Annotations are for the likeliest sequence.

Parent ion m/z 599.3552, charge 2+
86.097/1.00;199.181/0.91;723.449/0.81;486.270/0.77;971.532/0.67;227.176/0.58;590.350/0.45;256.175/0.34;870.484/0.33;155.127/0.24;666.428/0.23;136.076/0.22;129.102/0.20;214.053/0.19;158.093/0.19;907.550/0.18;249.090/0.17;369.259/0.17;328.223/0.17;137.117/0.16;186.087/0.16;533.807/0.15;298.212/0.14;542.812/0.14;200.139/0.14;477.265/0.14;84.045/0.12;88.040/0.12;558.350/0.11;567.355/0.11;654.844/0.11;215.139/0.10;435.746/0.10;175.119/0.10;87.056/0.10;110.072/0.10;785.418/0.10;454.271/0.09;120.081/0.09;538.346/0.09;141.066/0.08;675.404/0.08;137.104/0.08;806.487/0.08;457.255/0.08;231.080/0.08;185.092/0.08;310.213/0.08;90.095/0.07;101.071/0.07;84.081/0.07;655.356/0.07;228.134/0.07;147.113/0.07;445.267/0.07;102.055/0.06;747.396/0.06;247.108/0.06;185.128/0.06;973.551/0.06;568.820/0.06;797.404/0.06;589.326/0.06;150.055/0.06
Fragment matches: {"y1": 155.13, "y2": 256.18, "y3": 369.26, "y6": 666.43, "y7": 723.45, "y8": 870.48, "y8++": 435.75, "y9": 971.53, "y9++": 486.27, "y10++": 542.81, "b2": 227.18, "b3": 328.22, "y1-H2O": 137.12, "y8-CH4SO": 806.49, "y9-CH4SO++": 454.27, "y9-H2O++": 477.27, "y10-H2O++": 533.81, "b3-H2O": 310.21, "a2": 199.18, "parent-CH4SO++": 567.36, "parent-H2O++": 590.35, "internal LT": 215.14, "internal TM(ox)-H2O": 231.08, "internal TM(ox)": 249.09, "Imm-L/I": 86.10}
Likeliest peptide: LLTM(ox)GPTVITK(+8)
P(correct): 99%
Mods: oxidation on M4 and a heavy SILAC label on K11; Monoisotopic mass: 1196.6930 Da; Bond coverage: 8 of 10; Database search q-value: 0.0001; Protein: Apoptosis inhibitor 5 homolog (cass, Q9V431); Organism: Drosophila melanogaster; Neutral mass: 1196.696 Da

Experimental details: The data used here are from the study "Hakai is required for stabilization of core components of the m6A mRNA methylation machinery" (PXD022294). The analysed material came from Drosophila melanogaster. Conditions of this sample: strain: S2R+; material: cells; silac mix: Hakai knockdown (heavy) vs lacZ control knockdown (light), forward. Proteins were subjected to digestion with trypsin. Fragmentation was carried out by HCD, with Q Exactive Plus as the instrument.